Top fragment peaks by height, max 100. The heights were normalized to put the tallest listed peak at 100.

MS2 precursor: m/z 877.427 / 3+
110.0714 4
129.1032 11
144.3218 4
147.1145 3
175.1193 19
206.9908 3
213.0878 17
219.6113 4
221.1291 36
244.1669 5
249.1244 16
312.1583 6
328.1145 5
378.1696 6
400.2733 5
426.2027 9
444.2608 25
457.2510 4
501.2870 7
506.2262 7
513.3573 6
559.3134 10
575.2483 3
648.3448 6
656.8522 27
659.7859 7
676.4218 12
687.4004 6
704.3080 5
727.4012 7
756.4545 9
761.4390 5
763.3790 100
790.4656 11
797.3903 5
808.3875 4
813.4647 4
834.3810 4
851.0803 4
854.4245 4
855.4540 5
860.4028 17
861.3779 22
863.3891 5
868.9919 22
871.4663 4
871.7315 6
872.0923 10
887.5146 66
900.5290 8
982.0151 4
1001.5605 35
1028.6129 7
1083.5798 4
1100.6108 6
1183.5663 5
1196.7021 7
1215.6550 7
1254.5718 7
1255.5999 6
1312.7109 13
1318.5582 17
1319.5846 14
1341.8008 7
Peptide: TFEQYKGM[Oxidation]TTDPDVNPNYIRPK, 0.99
Calculated mass: 2629.2483 Da
Cleavages seen: 16 of 21
From protein: Adenylylsulfate reductase subunit A (SAMN02745219_03058, A0A1M6L506)
Protein positions: 481-502
Termini: one end was not made by the enzyme
Matched peaks: 129.10 y1-H2O, 147.11 y1, 213.09 int. DP, 221.13 a2, 244.17 y2, 249.12 b2, 312.16 int. PDV, 328.11 int. DPD, 378.17 b3, 400.27 y3, 426.20 int. PDVN, 444.26 y7^2+, 501.29 y8^2+, 506.23 b4, 513.36 y4, 648.34 y11-NH3^2+, 656.85 y11^2+, 659.79 b11^2+, 676.42 y5, 790.47 y6, 797.39 b6, 854.42 b7, 863.39 b15-H2O^2+, 887.51 y7, 1001.56 y8, 1083.58 y9-NH3, 1100.61 y9, 1215.66 y10, 1254.57 b11-CH4SO, 1312.71 y11, 1318.56 b11

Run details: Taxon: Desulfofundulus sp. TPOSR. Sample details: strain: TPOSR (DSM 110707); genome: GCF_011393055.1; material: cells; treatment: lactate (20 mM) as electron donor; time: mid-exponential phase. Digest: trypsin. Instrument = Orbitrap Exploris 480; fragmentation = HCD.